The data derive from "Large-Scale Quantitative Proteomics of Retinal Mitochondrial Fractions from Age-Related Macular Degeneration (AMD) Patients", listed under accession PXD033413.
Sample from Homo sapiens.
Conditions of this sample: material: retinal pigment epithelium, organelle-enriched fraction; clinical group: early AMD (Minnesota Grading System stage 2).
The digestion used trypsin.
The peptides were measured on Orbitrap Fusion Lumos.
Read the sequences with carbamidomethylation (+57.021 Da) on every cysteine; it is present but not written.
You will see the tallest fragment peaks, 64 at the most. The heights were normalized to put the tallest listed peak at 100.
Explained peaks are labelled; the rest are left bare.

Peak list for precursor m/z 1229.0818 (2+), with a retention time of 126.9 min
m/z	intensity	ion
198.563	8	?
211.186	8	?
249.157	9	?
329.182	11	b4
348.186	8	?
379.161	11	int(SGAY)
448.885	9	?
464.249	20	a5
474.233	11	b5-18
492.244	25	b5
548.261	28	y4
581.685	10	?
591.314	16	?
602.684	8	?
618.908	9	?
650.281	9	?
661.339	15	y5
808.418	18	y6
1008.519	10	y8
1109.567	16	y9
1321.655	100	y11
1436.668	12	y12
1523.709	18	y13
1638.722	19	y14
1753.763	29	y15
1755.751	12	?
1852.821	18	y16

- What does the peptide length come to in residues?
  Residues: 22.

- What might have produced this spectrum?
  LSGAYLVDDSDPDTSLFINVCR - high, 99%